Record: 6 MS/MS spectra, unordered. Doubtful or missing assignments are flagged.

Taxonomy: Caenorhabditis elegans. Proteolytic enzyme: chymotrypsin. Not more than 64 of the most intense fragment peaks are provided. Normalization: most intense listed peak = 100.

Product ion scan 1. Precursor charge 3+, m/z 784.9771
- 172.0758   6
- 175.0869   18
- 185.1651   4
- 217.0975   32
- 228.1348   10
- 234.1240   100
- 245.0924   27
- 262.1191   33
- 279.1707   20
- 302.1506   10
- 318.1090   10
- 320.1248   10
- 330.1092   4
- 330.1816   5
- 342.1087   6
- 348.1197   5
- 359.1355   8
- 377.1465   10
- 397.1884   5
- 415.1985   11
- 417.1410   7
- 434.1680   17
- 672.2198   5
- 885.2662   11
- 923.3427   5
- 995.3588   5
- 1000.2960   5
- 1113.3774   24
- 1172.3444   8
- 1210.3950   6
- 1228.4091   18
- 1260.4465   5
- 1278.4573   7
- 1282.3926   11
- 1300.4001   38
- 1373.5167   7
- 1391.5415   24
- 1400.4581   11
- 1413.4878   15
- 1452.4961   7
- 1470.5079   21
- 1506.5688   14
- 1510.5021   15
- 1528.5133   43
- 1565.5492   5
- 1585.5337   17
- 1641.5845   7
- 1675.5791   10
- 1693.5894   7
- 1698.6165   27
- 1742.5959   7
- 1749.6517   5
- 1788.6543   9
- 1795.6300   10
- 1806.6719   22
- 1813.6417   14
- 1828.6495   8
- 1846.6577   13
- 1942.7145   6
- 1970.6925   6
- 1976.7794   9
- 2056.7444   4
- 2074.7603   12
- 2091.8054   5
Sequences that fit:
1. NFDGIGAGDDGSNNGGSTGDLDFL and a calcium ion in place of two protons (+37.947 Da), position not fixed by the fragments	40%
Ion assignments:
- 172.0758   6 ?
- 175.0869   18 ?
- 185.1651   4 ?
- 217.0975   32 ?
- 228.1348   10 internal GIG
- 234.1240   100 a2
- 245.0924   27 b2-17
- 262.1191   33 b2
- 279.1707   20 y2
- 302.1506   10 ?
- 318.1090   10 ?
- 320.1248   10 internal FDG
- 330.1092   4 ?
- 330.1816   5 ?
- 342.1087   6 ?
- 348.1197   5 ?
- 359.1355   8 b3-18
- 377.1465   10 b3
- 397.1884   5 ?
- 415.1985   11 ?
- 417.1410   7 b4-17
- 434.1680   17 b4
- 672.2198   5 ?
- 885.2662   11 ?
- 923.3427   5 ?
- 995.3588   5 ?
- 1000.2960   5 ?
- 1113.3774   24 ?
- 1172.3444   8 ?
- 1210.3950   6 ?
- 1228.4091   18 ?
- 1260.4465   5 ?
- 1278.4573   7 ?
- 1282.3926   11 ?
- 1300.4001   38 ?
- 1373.5167   7 ?
- 1391.5415   24 b15
- 1400.4581   11 ?
- 1413.4878   15 ?
- 1452.4961   7 ?
- 1470.5079   21 ?
- 1506.5688   14 y15
- 1510.5021   15 ?
- 1528.5133   43 ?
- 1565.5492   5 ?
- 1585.5337   17 ?
- 1641.5845   7 ?
- 1675.5791   10 ?
- 1693.5894   7 ?
- 1698.6165   27 ?
- 1742.5959   7 ?
- 1749.6517   5 y18
- 1788.6543   9 y19-18
- 1795.6300   10 ?
- 1806.6719   22 y19
- 1813.6417   14 ?
- 1828.6495   8 b20-18
- 1846.6577   13 b20
- 1942.7145   6 b21-17
- 1970.6925   6 ?
- 1976.7794   9 y21
- 2056.7444   4 b22-18
- 2074.7603   12 b22
- 2091.8054   5 y22

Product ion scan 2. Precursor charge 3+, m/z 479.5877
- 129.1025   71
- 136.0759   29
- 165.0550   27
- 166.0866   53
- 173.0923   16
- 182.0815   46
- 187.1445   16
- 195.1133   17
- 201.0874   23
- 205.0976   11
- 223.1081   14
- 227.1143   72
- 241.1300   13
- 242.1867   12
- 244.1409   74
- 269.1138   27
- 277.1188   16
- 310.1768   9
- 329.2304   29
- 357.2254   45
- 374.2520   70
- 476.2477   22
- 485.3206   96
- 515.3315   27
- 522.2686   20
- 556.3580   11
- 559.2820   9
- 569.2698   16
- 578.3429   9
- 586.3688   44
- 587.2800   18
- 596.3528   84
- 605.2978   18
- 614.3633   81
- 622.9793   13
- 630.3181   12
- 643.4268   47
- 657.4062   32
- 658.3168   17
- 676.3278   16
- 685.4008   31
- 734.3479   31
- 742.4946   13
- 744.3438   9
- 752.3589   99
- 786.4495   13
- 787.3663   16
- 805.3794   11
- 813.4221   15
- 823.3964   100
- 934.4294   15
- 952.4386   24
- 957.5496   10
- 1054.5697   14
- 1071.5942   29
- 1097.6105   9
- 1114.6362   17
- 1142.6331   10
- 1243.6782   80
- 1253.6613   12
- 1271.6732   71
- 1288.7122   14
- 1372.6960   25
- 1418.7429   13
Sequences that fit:
1. SRLKEAETRAEF	99%
Theoretical neutral mass: 1435.7419 Da | Intensity explained: 63% | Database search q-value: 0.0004
Ion assignments:
- 129.1025   71 ?
- 136.0759   29 ?
- 165.0550   27 ?
- 166.0866   53 y1
- 173.0923   16 internal EA-28
- 182.0815   46 ?
- 187.1445   16 ?
- 195.1133   17 ?
- 201.0874   23 internal EA
- 205.0976   11 ?
- 223.1081   14 ?
- 227.1143   72 b2-17
- 241.1300   13 ?
- 242.1867   12 internal LK
- 244.1409   74 b2
- 269.1138   27 ?
- 277.1188   16 y2-18
- 310.1768   9 ?
- 329.2304   29 a3
- 357.2254   45 b3
- 374.2520   70 ?
- 476.2477   22 ?
- 485.3206   96 b4
- 515.3315   27 ?
- 522.2686   20 y4
- 556.3580   11 ?
- 559.2820   9 ?
- 569.2698   16 ?
- 578.3429   9 ?
- 586.3688   44 a5
- 587.2800   18 ?
- 596.3528   84 b5-18
- 605.2978   18 ?
- 614.3633   81 b5
- 622.9793   13 ?
- 630.3181   12 ?
- 643.4268   47 ?
- 657.4062   32 a6
- 658.3168   17 ?
- 676.3278   16 ?
- 685.4008   31 b6
- 734.3479   31 y6-18
- 742.4946   13 ?
- 744.3438   9 ?
- 752.3589   99 y6
- 786.4495   13 ?
- 787.3663   16 ?
- 805.3794   11 y7-18
- 813.4221   15 ?
- 823.3964   100 y7
- 934.4294   15 y8-18
- 952.4386   24 y8
- 957.5496   10 ?
- 1054.5697   14 b9-17
- 1071.5942   29 b9
- 1097.6105   9 ?
- 1114.6362   17 a10
- 1142.6331   10 b10
- 1243.6782   80 a11
- 1253.6613   12 b11-18
- 1271.6732   71 b11
- 1288.7122   14 ?
- 1372.6960   25 ?
- 1418.7429   13 ?

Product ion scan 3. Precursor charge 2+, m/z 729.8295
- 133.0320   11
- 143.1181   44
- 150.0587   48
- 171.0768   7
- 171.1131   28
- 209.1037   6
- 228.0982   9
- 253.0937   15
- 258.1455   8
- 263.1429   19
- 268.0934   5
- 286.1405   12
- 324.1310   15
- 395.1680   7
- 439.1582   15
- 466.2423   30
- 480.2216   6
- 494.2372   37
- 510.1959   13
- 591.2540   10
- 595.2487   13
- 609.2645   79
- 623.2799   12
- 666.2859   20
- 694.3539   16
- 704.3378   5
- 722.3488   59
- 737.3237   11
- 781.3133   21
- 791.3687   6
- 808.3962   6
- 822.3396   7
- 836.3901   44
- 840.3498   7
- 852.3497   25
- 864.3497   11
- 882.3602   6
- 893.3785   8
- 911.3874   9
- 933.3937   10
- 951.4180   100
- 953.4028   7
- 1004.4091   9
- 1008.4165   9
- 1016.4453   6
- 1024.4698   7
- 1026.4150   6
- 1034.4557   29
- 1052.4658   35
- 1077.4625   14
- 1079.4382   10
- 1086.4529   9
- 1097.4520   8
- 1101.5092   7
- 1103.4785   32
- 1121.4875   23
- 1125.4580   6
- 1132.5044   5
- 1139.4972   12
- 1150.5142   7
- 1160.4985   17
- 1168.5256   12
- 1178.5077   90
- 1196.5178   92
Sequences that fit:
1. VADAHDLNDTSGIM	99%
Theoretical neutral mass: 1457.6457 Da | Intensity explained: 71% | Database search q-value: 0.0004
Ion assignments:
- 133.0320   11 ?
- 143.1181   44 a2
- 150.0587   48 y1
- 171.0768   7 ?
- 171.1131   28 b2
- 209.1037   6 internal AH
- 228.0982   9 ?
- 253.0937   15 internal HD
- 258.1455   8 a3
- 263.1429   19 y2
- 268.0934   5 ?
- 286.1405   12 b3
- 324.1310   15 internal DAH
- 395.1680   7 internal ADAH
- 439.1582   15 internal DAHD
- 466.2423   30 a5
- 480.2216   6 internal HDLN
- 494.2372   37 b5
- 510.1959   13 ?
- 591.2540   10 b6-18
- 595.2487   13 ?
- 609.2645   79 b6
- 623.2799   12 ?
- 666.2859   20 ?
- 694.3539   16 a7
- 704.3378   5 b7-18
- 722.3488   59 b7
- 737.3237   11 ?
- 781.3133   21 ?
- 791.3687   6 ?
- 808.3962   6 a8
- 822.3396   7 ?
- 836.3901   44 b8
- 840.3498   7 ?
- 852.3497   25 ?
- 864.3497   11 ?
- 882.3602   6 ?
- 893.3785   8 ?
- 911.3874   9 ?
- 933.3937   10 ?
- 951.4180   100 b9
- 953.4028   7 ?
- 1004.4091   9 ?
- 1008.4165   9 ?
- 1016.4453   6 ?
- 1024.4698   7 a10
- 1026.4150   6 ?
- 1034.4557   29 b10-18
- 1052.4658   35 b10
- 1077.4625   14 ?
- 1079.4382   10 ?
- 1086.4529   9 ?
- 1097.4520   8 ?
- 1101.5092   7 ?
- 1103.4785   32 ?
- 1121.4875   23 b11-18
- 1125.4580   6 ?
- 1132.5044   5 ?
- 1139.4972   12 b11
- 1150.5142   7 ?
- 1160.4985   17 ?
- 1168.5256   12 a12
- 1178.5077   90 b12-18
- 1196.5178   92 b12

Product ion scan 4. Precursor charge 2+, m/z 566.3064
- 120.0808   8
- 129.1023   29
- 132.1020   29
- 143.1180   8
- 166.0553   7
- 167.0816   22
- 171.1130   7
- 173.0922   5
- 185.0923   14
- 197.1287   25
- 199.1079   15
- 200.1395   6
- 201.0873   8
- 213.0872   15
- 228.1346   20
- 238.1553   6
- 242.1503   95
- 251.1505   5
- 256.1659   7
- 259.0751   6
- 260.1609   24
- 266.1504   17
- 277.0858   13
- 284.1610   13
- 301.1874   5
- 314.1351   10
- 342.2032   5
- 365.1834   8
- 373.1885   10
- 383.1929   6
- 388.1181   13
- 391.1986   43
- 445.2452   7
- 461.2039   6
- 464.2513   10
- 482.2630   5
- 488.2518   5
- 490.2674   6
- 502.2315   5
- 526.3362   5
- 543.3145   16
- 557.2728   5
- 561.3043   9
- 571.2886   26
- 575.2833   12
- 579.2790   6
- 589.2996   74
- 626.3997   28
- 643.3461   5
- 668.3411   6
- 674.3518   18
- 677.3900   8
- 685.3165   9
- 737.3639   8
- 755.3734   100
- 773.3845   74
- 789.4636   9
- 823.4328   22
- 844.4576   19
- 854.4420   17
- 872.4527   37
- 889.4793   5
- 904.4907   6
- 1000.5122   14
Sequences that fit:
1. KFDPTPSVQL	99%
Theoretical neutral mass: 1130.5972 Da | Intensity explained: 70% | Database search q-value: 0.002
Ion assignments:
- 120.0808   8 imm F
- 129.1023   29 ?
- 132.1020   29 y1
- 143.1180   8 ?
- 166.0553   7 ?
- 167.0816   22 internal PS-18
- 171.1130   7 internal PT-28
- 173.0922   5 ?
- 185.0923   14 internal PS
- 197.1287   25 ?
- 199.1079   15 internal PT
- 200.1395   6 internal VQ-28
- 201.0873   8 ?
- 213.0872   15 internal DP
- 228.1346   20 internal VQ
- 238.1553   6 ?
- 242.1503   95 y2-18
- 251.1505   5 ?
- 256.1659   7 ?
- 259.0751   6 ?
- 260.1609   24 y2
- 266.1504   17 internal PSV-18
- 277.0858   13 ?
- 284.1610   13 internal PSV
- 301.1874   5 ?
- 314.1351   10 internal DPT
- 342.2032   5 y3-17
- 365.1834   8 ?
- 373.1885   10 b3-18
- 383.1929   6 internal PTPS
- 388.1181   13 ?
- 391.1986   43 b3
- 445.2452   7 ?
- 461.2039   6 internal FDPT
- 464.2513   10 ?
- 482.2630   5 internal PTPSV
- 488.2518   5 b4
- 490.2674   6 ?
- 502.2315   5 ?
- 526.3362   5 ?
- 543.3145   16 y5
- 557.2728   5 ?
- 561.3043   9 a5
- 571.2886   26 b5-18
- 575.2833   12 ?
- 579.2790   6 ?
- 589.2996   74 b5
- 626.3997   28 ?
- 643.3461   5 ?
- 668.3411   6 b6-18
- 674.3518   18 ?
- 677.3900   8 ?
- 685.3165   9 ?
- 737.3639   8 ?
- 755.3734   100 b7-18
- 773.3845   74 b7
- 789.4636   9 ?
- 823.4328   22 ?
- 844.4576   19 a8
- 854.4420   17 b8-18
- 872.4527   37 b8
- 889.4793   5 ?
- 904.4907   6 ?
- 1000.5122   14 b9

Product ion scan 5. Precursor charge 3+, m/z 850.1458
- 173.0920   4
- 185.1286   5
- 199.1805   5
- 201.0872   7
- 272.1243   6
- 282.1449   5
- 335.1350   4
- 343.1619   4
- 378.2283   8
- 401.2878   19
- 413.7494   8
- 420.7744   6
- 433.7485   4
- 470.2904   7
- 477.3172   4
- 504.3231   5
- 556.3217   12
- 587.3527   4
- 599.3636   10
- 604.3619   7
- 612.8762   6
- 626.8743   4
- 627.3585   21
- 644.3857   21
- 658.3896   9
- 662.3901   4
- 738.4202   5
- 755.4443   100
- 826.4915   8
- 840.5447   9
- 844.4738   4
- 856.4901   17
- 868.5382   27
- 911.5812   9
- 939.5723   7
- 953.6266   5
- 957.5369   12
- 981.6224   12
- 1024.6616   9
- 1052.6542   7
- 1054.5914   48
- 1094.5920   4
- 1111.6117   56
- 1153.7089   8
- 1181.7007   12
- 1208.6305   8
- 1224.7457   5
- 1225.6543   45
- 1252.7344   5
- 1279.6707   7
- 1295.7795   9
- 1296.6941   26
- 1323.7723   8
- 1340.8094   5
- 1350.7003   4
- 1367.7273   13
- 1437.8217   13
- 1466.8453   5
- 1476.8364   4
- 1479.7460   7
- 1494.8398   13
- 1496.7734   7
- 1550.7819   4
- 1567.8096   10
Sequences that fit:
1. ASRIQAKIIAEAANGPTTPAADRIL	99%
Theoretical neutral mass: 2547.4133 Da | Intensity explained: 72% | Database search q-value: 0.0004
Ion assignments:
- 173.0920   4 internal AE-28
- 185.1286   5 internal IA
- 199.1805   5 ?
- 201.0872   7 internal AE
- 272.1243   6 internal AEA
- 282.1449   5 ?
- 335.1350   4 ?
- 343.1619   4 internal AEAA
- 378.2283   8 b7(2+)
- 401.2878   19 y3
- 413.7494   8 ?
- 420.7744   6 ?
- 433.7485   4 ?
- 470.2904   7 ?
- 477.3172   4 ?
- 504.3231   5 ?
- 556.3217   12 b5
- 587.3527   4 y5
- 599.3636   10 a6
- 604.3619   7 ?
- 612.8762   6 ?
- 626.8743   4 b12(2+)
- 627.3585   21 b6
- 644.3857   21 ?
- 658.3896   9 y6
- 662.3901   4 b13(2+)
- 738.4202   5 b7-17
- 755.4443   100 ?
- 826.4915   8 ?
- 840.5447   9 a8
- 844.4738   4 prec-17(3+)
- 856.4901   17 y8
- 868.5382   27 b8
- 911.5812   9 ?
- 939.5723   7 ?
- 953.6266   5 a9
- 957.5369   12 y9
- 981.6224   12 b9
- 1024.6616   9 a10
- 1052.6542   7 b10
- 1054.5914   48 y10
- 1094.5920   4 y11-17
- 1111.6117   56 y11
- 1153.7089   8 a11
- 1181.7007   12 b11
- 1208.6305   8 y12-17
- 1224.7457   5 a12
- 1225.6543   45 y12
- 1252.7344   5 b12
- 1279.6707   7 y13-17
- 1295.7795   9 a13
- 1296.6941   26 y13
- 1323.7723   8 b13
- 1340.8094   5 ?
- 1350.7003   4 y14-17
- 1367.7273   13 y14
- 1437.8217   13 b14
- 1466.8453   5 a15
- 1476.8364   4 b15-18
- 1479.7460   7 y15-17
- 1494.8398   13 b15
- 1496.7734   7 y15
- 1550.7819   4 y16-17
- 1567.8096   10 y16

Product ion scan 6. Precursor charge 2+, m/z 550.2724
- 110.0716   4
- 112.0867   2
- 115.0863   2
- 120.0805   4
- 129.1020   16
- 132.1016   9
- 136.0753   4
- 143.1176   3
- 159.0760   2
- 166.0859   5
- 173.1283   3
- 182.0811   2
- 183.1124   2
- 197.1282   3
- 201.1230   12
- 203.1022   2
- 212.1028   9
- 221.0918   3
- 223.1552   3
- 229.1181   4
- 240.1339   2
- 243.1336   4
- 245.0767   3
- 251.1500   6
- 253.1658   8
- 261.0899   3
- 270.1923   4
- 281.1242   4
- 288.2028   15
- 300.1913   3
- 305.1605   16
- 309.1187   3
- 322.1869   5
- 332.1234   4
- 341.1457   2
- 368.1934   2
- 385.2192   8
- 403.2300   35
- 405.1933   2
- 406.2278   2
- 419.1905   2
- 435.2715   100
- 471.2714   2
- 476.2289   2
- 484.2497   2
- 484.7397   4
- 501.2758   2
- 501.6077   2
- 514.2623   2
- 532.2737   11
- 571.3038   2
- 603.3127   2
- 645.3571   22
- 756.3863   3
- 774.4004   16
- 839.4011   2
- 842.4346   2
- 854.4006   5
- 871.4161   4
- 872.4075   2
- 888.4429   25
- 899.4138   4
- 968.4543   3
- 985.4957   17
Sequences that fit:
1. GGPNELRDEL	99%
Theoretical neutral mass: 1098.5306 Da | Intensity explained: 31% | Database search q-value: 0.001
Ion assignments:
- 110.0716   4 ?
- 112.0867   2 imm R-17
- 115.0863   2 ?
- 120.0805   4 ?
- 129.1020   16 ?
- 132.1016   9 y1
- 136.0753   4 ?
- 143.1176   3 ?
- 159.0760   2 ?
- 166.0859   5 ?
- 173.1283   3 ?
- 182.0811   2 ?
- 183.1124   2 ?
- 197.1282   3 ?
- 201.1230   12 ?
- 203.1022   2 ?
- 212.1028   9 b3
- 221.0918   3 ?
- 223.1552   3 ?
- 229.1181   4 ?
- 240.1339   2 ?
- 243.1336   4 y2-18
- 245.0767   3 ?
- 251.1500   6 ?
- 253.1658   8 ?
- 261.0899   3 ?
- 270.1923   4 ?
- 281.1242   4 ?
- 288.2028   15 ?
- 300.1913   3 ?
- 305.1605   16 ?
- 309.1187   3 b4-17
- 322.1869   5 ?
- 332.1234   4 ?
- 341.1457   2 internal PNE
- 368.1934   2 ?
- 385.2192   8 internal LRD
- 403.2300   35 ?
- 405.1933   2 ?
- 406.2278   2 ?
- 419.1905   2 ?
- 435.2715   100 ?
- 471.2714   2 ?
- 476.2289   2 ?
- 484.2497   2 y8-18(2+)
- 484.7397   4 y8-17(2+)
- 501.2758   2 ?
- 501.6077   2 ?
- 514.2623   2 y4-18
- 532.2737   11 y4
- 571.3038   2 ?
- 603.3127   2 ?
- 645.3571   22 y5
- 756.3863   3 y6-18
- 774.4004   16 y6
- 839.4011   2 b8
- 842.4346   2 ?
- 854.4006   5 ?
- 871.4161   4 y7-17
- 872.4075   2 ?
- 888.4429   25 y7
- 899.4138   4 ?
- 968.4543   3 ?
- 985.4957   17 y8